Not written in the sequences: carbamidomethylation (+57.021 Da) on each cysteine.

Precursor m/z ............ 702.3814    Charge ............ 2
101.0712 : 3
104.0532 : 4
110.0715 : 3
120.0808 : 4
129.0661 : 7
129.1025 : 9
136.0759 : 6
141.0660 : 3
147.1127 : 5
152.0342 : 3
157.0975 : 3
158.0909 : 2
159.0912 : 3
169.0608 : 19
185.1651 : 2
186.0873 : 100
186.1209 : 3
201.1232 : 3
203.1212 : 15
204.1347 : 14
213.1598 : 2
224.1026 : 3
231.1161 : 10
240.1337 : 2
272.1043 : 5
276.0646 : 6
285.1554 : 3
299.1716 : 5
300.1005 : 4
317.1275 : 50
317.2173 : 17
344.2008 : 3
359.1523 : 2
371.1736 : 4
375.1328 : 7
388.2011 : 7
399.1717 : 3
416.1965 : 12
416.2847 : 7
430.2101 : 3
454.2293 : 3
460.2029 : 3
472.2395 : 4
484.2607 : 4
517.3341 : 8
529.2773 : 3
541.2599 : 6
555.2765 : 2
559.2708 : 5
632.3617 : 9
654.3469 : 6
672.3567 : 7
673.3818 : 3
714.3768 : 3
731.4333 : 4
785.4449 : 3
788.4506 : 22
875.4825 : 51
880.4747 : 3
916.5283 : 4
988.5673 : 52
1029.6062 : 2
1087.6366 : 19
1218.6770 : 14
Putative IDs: {"GQMVLSGVDTVLGK": "99%"}
PTMs: none
Explained intensity: 79%
Protein: Perilipin-3 (PLIN3, O60664)
Precursor neutral mass: 1402.748 Da
Stretches of unproven order: G1-Q2
Matched peaks: y1 = 147.1127 | y2 = 204.1347 | y3 = 317.2173 | y4 = 416.2847 | y5 = 517.3341 | y6 = 632.3617 | y7 = 731.4333 | y8 = 788.4506 | y9 = 875.4825 | y10 = 988.5673 | y11 = 1087.6366 | y12 = 1218.6770 | b2 = 186.0873 | b3 = 317.1275 | b4 = 416.1965 | b5 = 529.2773 | y1-18 = 129.1025 | b2-17 = 169.0608 | b3-17 = 300.1005 | b4-17 = 399.1717 | a2 = 158.0909 | a4 = 388.2011 | internal GV = 157.0975 | internal VL-28 = 185.1651 | internal LS = 201.1232 | internal MV-28 = 203.1212 | internal VL = 213.1598 | internal MV = 231.1161 | internal MVL = 344.2008 | immonium Q = 101.0712 | immonium M = 104.0532

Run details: The sample comes from Homo sapiens. Recorded for this sample: run type: fraction series; strain: Hep3B; material: cells; health: hepatocellular carcinoma; method: Q Exactive, data-dependent LC-MS/MS; fraction: fraction 10. The experiment used HCD for fragmentation.